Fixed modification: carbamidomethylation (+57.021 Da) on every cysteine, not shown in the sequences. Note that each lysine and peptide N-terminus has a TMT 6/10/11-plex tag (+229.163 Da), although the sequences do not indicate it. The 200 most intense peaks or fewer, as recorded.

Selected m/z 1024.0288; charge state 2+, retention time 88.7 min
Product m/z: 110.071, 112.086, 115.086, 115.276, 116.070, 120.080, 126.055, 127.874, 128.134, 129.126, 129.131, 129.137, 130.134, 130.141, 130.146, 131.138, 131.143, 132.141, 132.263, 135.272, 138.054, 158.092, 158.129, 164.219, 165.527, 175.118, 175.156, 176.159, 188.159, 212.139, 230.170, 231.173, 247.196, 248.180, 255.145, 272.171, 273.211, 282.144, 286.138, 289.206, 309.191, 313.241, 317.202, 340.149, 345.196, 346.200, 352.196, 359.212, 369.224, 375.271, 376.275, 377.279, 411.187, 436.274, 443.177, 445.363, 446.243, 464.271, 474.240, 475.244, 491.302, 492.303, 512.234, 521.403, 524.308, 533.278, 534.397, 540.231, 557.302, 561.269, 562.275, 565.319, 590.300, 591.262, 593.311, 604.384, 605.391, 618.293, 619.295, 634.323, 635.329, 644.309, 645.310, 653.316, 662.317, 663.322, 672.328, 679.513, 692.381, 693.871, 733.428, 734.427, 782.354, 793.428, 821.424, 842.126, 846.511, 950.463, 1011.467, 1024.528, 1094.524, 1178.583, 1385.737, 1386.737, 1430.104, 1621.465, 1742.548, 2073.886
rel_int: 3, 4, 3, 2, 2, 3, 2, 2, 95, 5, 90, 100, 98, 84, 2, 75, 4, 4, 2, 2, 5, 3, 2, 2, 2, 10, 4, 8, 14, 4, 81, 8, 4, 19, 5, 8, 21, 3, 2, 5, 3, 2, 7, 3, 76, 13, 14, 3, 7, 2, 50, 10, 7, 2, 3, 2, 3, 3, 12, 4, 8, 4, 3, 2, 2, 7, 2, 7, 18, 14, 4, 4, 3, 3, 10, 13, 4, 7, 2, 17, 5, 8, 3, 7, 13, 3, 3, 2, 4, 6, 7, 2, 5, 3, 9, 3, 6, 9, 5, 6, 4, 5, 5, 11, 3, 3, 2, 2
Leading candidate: N[+0.9840]ESTPPSEELELDK (prob. 0.99)
Modified residues: deamidation on N1 | Formula: C82[13C]8H145N17[15N]2O34 | Error: +1.0 ppm | Intensity explained: 75%
Interpreted peaks: 376.275 y1 | 491.302 y2 | 604.384 y3 | 733.428 y4 | 846.511 y5 | 1385.737 y10 | 345.196 b1 | 474.240 b2 | 561.269 b3 | 662.317 b4 | 644.309 b4-H2O | 317.202 a1 | 446.243 a2 | 533.278 a3 | 634.323 a4 | 282.144 int. PPS | 286.138 int. STP | 411.187 int. PPSE | 443.177 int. PSEE | 540.231 int. PPSEE | 653.316 int. PPSEEL | 230.170 whole tag | 128.134 reporter | 129.126 reporter | 129.131 reporter | 129.137 reporter | 130.134 reporter | 130.141 reporter | 130.146 reporter | 131.138 reporter | 131.143 reporter | 132.141 reporter iso1 | 231.173 whole tag iso1 | 346.200 b1 iso1 | 377.279 y1 iso1 | 475.244 b2 iso1 | 492.303 y2 iso1 | 562.275 b3 iso1 | 605.391 y3 iso1 | 635.329 a4 iso1 | 645.310 b4-H2O iso1 | 663.322 b4 iso1 | 734.427 y4 iso1

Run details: Sample: Homo sapiens. Sample details: strain: KKU-213; material: biliary tract cancer cells; extract: whole proteome. Protease: trypsin. Instrument = Q Exactive.